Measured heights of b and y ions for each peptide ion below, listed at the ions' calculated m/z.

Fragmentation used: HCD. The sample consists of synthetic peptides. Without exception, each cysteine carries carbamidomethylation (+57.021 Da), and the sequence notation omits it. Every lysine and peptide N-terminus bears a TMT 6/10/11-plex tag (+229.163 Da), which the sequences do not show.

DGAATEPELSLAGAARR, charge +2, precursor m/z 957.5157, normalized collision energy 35
175.12/100 (y1);345.20/67 (b1);402.22/16 (b2);457.78/3 (y9++);473.26/33 (b3);544.29/32 (b4);570.83/22 (y11++);645.34/22 (b5);
714.44/5 (y7);721.39/5 (y14++);774.38/62 (b6);785.42/99 (y16++);801.47/5 (y8);870.46/33 (b16++);871.44/4 (b7);914.55/10 (y9);
1000.48/15 (b8);1113.56/7 (b9);1140.65/26 (y11);1200.59/7 (b10);1269.69/3 (y12);1370.74/6 (y13);1441.78/6 (y14);1569.83/4 (y16);
1739.91/13 (b16)

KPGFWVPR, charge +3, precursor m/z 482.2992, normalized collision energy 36
175.12/23 (y1);272.17/23 (y2);294.22/49 (b1++);342.74/1 (b2++);371.25/13 (b3++);429.73/6 (y7++);444.79/48 (b4++);537.83/62 (b5++);
557.32/13 (y4);587.36/20 (b6++);704.39/7 (y5);761.41/16 (y6);858.46/100 (y7);888.57/5 (b4);1074.65/3 (b5)

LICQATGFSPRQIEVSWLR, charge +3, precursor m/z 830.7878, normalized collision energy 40
175.12/100 (y1);288.20/9 (y2);343.25/87 (b1);456.34/54 (b2);474.28/7 (y3);561.31/15 (y4);616.37/32 (b3);642.36/18 (y10++);
660.38/37 (y5);685.88/4 (y11++);730.90/8 (b11++);744.43/34 (b4);787.93/6 (y13++);789.43/20 (y6);815.46/24 (b5);838.45/13 (y14++);
851.47/8 (b13++);873.97/12 (y15++);902.51/32 (y7);915.99/34 (b14++);916.51/41 (b6);938.00/10 (y16++);965.52/14 (b15++);973.53/24 (b7);
1009.04/24 (b16++);1018.01/34 (y17++);1030.57/23 (y8);1074.55/24 (y18++);1120.60/13 (b8);1158.62/15 (b18++);1207.63/15 (b9)

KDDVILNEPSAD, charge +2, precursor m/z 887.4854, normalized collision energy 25
205.08/2 (y2);292.11/5 (y3);389.17/76 (y4);518.21/7 (y5);571.86/17 (b6++);587.43/3 (b1);628.88/25 (b7++);632.25/5 (y6);
693.41/100 (b8++);702.46/6 (b2);741.93/12 (b9++);745.34/5 (y7);785.45/16 (b10++);817.48/12 (b3);820.97/17 (b11++);916.55/10 (b4);
1029.63/14 (b5);1142.72/11 (b6);1256.76/10 (b7);1385.80/26 (b8)

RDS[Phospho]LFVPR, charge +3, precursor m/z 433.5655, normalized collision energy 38
136.59/2 (y2++);175.12/61 (y1);186.12/2 (y3++);193.64/34 (b1++);251.15/100 (b2++);259.66/2 (y4++);272.17/82 (y2);334.65/5 (b3++);
371.24/40 (y3);386.27/4 (b1);501.30/6 (b2);518.31/74 (y4);631.39/22 (y5)